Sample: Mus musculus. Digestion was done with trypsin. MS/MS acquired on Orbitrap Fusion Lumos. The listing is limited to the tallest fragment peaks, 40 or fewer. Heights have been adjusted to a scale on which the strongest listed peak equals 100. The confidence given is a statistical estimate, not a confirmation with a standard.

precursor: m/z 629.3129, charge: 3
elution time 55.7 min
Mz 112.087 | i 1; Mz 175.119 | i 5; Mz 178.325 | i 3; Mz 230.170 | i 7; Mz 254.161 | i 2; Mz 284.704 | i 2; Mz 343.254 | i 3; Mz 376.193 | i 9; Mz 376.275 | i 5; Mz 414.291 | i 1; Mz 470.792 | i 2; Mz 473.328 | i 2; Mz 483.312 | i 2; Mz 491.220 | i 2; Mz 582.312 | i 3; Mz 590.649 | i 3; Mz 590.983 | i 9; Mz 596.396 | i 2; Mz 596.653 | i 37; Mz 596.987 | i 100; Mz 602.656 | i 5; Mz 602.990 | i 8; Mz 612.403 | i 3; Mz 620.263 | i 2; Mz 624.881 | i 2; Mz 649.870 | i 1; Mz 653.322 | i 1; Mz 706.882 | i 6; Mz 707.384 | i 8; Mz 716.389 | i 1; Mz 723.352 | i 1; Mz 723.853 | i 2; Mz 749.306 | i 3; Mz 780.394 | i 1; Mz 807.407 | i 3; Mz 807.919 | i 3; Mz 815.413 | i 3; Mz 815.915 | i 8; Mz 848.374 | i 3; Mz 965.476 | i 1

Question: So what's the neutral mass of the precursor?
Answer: Multiplying (m/z − 1.00728) by 3 gives a neutral mass of 1884.917 Da.

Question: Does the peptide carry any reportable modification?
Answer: Yes, specifically a TMT 6/10/11-plex tag on the N-terminus and phosphorylation on S3.

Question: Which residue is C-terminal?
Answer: Residue: arginine (R).

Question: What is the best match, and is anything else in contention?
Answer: (tmt)-LAS(ph)LTSRVEEDSNR
Chance of being right: 95%
Other contenders: -

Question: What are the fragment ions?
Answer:
precursor-98(3+) 596.653
y3 376.193
b11-98(2+) 13C 707.384
tag ion 230.170
b11-98(2+) 706.882
y1 175.119
y6 749.306
b1 343.254
y7 848.374
b3-98 483.312
y5 620.263
b7-98(2+) 470.792
b4-98 596.396
y13-98(2+) 13C 723.853
y4 491.220
y13-98(2+) 723.352
y11(2+) 653.322
b2 414.291
Imm-R-17 112.087

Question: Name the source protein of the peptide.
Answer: Protein phosphatase 1 regulatory subunit 12B (Ppp1r12b, Q8BG95), residues 861 to 874.

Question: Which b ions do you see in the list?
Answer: b1 and b2.

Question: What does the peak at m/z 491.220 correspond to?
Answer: Ion: y4. m/z: 491.220. Corresponds to the last 4 residues (DSNR), charge 1+.

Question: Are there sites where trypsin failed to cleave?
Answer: The number of missed sites is 1: after R7.